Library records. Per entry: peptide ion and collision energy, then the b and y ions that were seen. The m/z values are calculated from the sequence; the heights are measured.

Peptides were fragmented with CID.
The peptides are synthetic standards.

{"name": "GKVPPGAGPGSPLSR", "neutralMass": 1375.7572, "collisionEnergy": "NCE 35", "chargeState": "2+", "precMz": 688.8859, "ions": [[262.151, 1, "y2"], [285.192, 2, "b3"], [304.182, 1, "b7++"], [357.201, 1, "y7++"], [375.235, 1, "y3"], [381.219, 1, "b9++"], [382.245, 1, "b4"], [421.230, 1, "y9++"], [453.246, 1, "b11++"], [472.288, 2, "y4"], [479.298, 1, "b5"], [498.267, 4, "y11++"], [501.772, 1, "b12++"], [536.319, 1, "b6"], [546.793, 100, "y12++"], [558.314, 1, "b13++"], [559.320, 1, "y5"], [596.328, 9, "y13++"], [607.356, 2, "b7"], [616.341, 2, "y6"], [660.375, 4, "y14++"], [664.378, 2, "b8"], [713.394, 2, "y7"], [761.430, 1, "b9"], [770.416, 3, "y8"], [818.452, 1, "b10"], [841.453, 1, "y9"], [898.474, 1, "y10"], [905.484, 1, "b11"], [995.527, 5, "y11"], [1002.537, 1, "b12"], [1092.580, 14, "y12"], [1115.621, 1, "b13"], [1191.648, 1, "y13"], [1202.653, 1, "b14"], [1319.743, 1, "y14"]]}

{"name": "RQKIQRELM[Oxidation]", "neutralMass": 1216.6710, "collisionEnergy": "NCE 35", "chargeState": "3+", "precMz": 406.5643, "ions": [[143.087, 1, "b2++"], [166.053, 28, "y1"], [207.135, 1, "b3++"], [263.677, 25, "b4++"], [279.137, 10, "y2"], [282.644, 1, "y4++"], [285.167, 8, "b2"], [327.706, 5, "b5++"], [346.673, 2, "y5++"], [405.756, 1, "b6++"], [413.262, 34, "b3"], [467.263, 3, "y7++"], [470.278, 41, "b7++"], [526.820, 100, "b8++"], [531.292, 2, "y8++"], [564.281, 15, "y4"], [654.405, 1, "b5"], [692.340, 23, "y5"], [805.424, 3, "y6"], [933.519, 1, "y7"], [1061.577, 1, "y8"]]}

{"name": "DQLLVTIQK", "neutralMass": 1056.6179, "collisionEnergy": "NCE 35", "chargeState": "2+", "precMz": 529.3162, "ions": [[244.093, 54, "b2"], [245.155, 3, "y4++"], [275.171, 5, "y2"], [357.177, 53, "b3"], [388.255, 10, "y3"], [407.773, 1, "y7++"], [470.261, 59, "b4"], [489.303, 87, "y4"], [569.329, 52, "b5"], [588.372, 100, "y5"], [670.377, 6, "b6"], [701.456, 89, "y6"], [783.461, 6, "b7"], [814.540, 86, "y7"], [911.520, 11, "b8"], [942.598, 1, "y8"]]}

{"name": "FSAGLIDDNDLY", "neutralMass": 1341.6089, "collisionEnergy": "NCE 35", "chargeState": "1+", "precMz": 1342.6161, "ions": [[476.250, 8, "b5"], [524.235, 3, "y4"], [589.334, 27, "b6"], [639.262, 3, "y5"], [704.361, 23, "b7"], [754.289, 13, "y6"], [819.388, 25, "b8"], [867.373, 19, "y7"], [933.431, 19, "b9"], [980.457, 6, "y8"], [1037.479, 19, "y9"], [1048.458, 90, "b10"], [1108.516, 42, "y10"], [1161.542, 100, "b11"], [1195.548, 2, "y11"]]}

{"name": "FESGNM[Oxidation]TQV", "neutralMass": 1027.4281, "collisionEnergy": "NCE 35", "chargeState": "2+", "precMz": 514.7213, "ions": [[246.145, 13, "y2"], [277.118, 13, "b2"], [347.193, 57, "y3"], [364.150, 9, "b3"], [421.172, 9, "b4"], [494.228, 11, "y4"], [535.215, 14, "b5"], [608.271, 7, "y5"], [665.292, 16, "y6"], [682.250, 76, "b6"], [752.324, 13, "y7"], [783.298, 26, "b7"], [881.367, 4, "y8"], [911.356, 100, "b8"]]}

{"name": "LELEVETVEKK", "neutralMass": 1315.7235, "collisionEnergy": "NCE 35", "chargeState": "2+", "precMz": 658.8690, "ions": [[243.134, 31, "b2"], [275.208, 17, "y2"], [356.218, 10, "b3"], [367.208, 1, "y6++"], [404.250, 7, "y3"], [416.742, 4, "y7++"], [481.264, 2, "y8++"], [485.261, 13, "b4"], [503.319, 9, "y4"], [537.806, 100, "y9++"], [584.329, 5, "b5"], [602.327, 24, "y10++"], [604.366, 15, "y5"], [713.372, 3, "b6"], [733.409, 32, "y6"], [814.419, 7, "b7"], [832.477, 46, "y7"], [913.488, 5, "b8"], [961.520, 31, "y8"], [1042.530, 7, "b9"], [1074.604, 42, "y9"], [1170.625, 2, "b10"], [1203.647, 2, "y10"]]}

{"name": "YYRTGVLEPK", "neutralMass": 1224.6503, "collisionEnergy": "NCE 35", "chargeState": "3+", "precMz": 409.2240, "ions": [[147.113, 8, "y1"], [187.108, 1, "y3++"], [242.121, 5, "b3++"], [243.650, 23, "y4++"], [244.166, 81, "y2"], [292.645, 5, "b4++"], [293.184, 9, "y5++"], [321.695, 6, "y6++"], [327.134, 9, "b2"], [370.690, 28, "b6++"], [372.219, 3, "y7++"], [373.208, 10, "y3"], [450.269, 100, "y8++"], [483.235, 25, "b3"], [486.292, 80, "y4"], [491.753, 73, "b8++"], [531.801, 79, "y9++"], [540.280, 13, "b9++"], [584.283, 5, "b4"], [585.361, 9, "y5"], [641.304, 9, "b5"], [642.382, 7, "y6"], [740.373, 17, "b6"], [743.430, 2, "y7"], [853.457, 4, "b7"], [982.499, 1, "b8"]]}

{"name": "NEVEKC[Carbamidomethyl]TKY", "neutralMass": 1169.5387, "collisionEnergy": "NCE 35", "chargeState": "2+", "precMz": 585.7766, "ions": [[182.081, 6, "y1"], [244.093, 87, "b2"], [310.176, 20, "y2"], [343.161, 80, "b3"], [350.178, 2, "y5++"], [380.668, 1, "b6++"], [411.224, 8, "y3"], [414.700, 2, "y6++"], [431.192, 1, "b7++"], [464.234, 58, "y7++"], [472.204, 25, "b4"], [495.240, 50, "b8++"], [528.755, 24, "y8++"], [571.254, 37, "y4"], [600.299, 5, "b5"], [699.349, 61, "y5"], [760.329, 14, "b6"], [828.392, 98, "y6"], [861.377, 60, "b7"], [927.460, 100, "y7"], [989.472, 13, "b8"], [1056.503, 2, "y8"]]}

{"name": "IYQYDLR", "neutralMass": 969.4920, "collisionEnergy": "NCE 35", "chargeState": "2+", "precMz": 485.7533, "ions": [[175.119, 2, "y1"], [277.155, 32, "b2"], [288.203, 24, "y2"], [347.680, 5, "y5++"], [403.230, 6, "y3"], [405.213, 21, "b3"], [429.211, 6, "y6++"], [566.293, 39, "y4"], [568.277, 3, "b4"], [683.304, 14, "b5"], [694.352, 100, "y5"], [796.388, 1, "b6"], [857.415, 9, "y6"]]}

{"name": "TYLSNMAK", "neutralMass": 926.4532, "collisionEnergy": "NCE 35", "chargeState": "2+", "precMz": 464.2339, "ions": [[147.113, 1, "y1"], [218.150, 1, "y2"], [232.120, 1, "y4++"], [265.118, 38, "b2"], [275.636, 1, "y5++"], [332.178, 2, "y6++"], [349.190, 1, "y3"], [378.202, 9, "b3"], [413.710, 2, "y7++"], [550.265, 21, "y5"], [579.277, 1, "b5"], [663.349, 100, "y6"], [710.318, 1, "b6"], [781.355, 1, "b7"], [826.413, 1, "y7"]]}